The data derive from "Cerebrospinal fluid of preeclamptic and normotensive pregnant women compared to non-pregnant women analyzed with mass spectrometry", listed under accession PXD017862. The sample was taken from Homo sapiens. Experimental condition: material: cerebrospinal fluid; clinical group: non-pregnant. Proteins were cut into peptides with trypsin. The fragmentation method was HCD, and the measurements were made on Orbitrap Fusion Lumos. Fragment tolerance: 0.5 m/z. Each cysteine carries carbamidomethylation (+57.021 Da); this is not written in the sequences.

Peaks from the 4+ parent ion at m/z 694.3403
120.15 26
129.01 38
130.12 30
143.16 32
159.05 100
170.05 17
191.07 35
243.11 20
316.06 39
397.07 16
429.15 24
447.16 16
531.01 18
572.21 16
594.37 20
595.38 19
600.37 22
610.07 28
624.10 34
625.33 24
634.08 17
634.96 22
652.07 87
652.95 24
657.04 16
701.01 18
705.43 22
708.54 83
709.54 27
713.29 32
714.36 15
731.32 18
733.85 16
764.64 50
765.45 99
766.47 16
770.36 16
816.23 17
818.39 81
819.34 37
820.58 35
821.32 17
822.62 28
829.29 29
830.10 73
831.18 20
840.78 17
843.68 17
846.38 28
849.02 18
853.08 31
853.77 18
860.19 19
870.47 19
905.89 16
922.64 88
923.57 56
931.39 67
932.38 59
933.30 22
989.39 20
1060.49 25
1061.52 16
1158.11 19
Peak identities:
120.15 imm F
129.01 y1-H2O+
159.05 imm W
191.07 a2+
429.15 y4-H2O+
447.16 y4+
531.01 y9++
572.21 b6-H2O+
594.37 y5+
624.10 b11++
652.07 y11++
705.43 b7+
708.54 y12++
731.32 y6+
764.64 y13++
818.39 b8+
819.34 b8+ isotope
829.29 y14++
849.02 b15-H2O++
853.08 y22+++
860.19 y7+
922.64 y15++
931.39 b9+
989.39 y8+
1060.49 y9+
1061.52 y9+ isotope
ID: SMGGKEDLIWELLNQAQ(deam)EHFGKDK (good)
Molecular formula: C122H188N32O40S; Monoisotopic mass: 2773.3381 Da; Share of listed intensity explained: 50%; Protein match: Serotransferrin (TF, P02787); Taxon: Homo sapiens